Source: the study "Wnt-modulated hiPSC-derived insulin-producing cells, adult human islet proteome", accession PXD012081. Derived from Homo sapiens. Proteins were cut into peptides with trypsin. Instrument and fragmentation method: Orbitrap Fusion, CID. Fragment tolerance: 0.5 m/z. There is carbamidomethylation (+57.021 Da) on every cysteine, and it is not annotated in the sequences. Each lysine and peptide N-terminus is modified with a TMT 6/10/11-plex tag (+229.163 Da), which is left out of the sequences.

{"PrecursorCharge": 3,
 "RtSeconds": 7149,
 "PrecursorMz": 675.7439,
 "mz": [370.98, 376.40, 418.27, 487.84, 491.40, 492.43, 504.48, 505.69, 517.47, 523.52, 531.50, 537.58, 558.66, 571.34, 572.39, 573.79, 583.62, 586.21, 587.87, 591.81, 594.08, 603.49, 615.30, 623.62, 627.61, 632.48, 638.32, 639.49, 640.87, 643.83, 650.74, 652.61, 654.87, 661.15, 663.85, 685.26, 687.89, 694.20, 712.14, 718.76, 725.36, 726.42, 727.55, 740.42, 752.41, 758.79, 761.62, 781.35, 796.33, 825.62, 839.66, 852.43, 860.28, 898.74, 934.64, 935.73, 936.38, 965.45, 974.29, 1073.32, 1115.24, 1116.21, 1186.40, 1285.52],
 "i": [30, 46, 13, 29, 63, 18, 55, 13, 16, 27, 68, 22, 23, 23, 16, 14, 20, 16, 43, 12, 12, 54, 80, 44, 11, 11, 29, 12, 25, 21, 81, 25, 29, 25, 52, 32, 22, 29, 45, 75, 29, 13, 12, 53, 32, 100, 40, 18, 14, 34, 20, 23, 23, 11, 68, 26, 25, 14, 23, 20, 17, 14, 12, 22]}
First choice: STITLDGGVLVHVQK
Reliability: high, 99%
Chemical formula: C85[13C]8H159N21[15N]2O26
Monoisotopic mass: 2024.2036 Da
Precursor error: +3.1 ppm
Cleavages seen: 12 of 14
Observed mass: 2024.210 Da
Order not shown by the fragments: S1-T2
Peak annotations: 376.40 y1, 504.48 y2, 603.49 y3, 740.42 y4, 839.66 y5, 583.62 y9 2+, 640.87 y10 2+, 418.27 b2, 531.50 b3, 632.48 b4, 487.84 b8 2+, 537.58 b9 2+, 594.08 b10 2+, 643.83 b11 2+, 712.14 b12 2+, 761.62 b13 2+, 825.62 b14 2+, 934.64 y6-H2O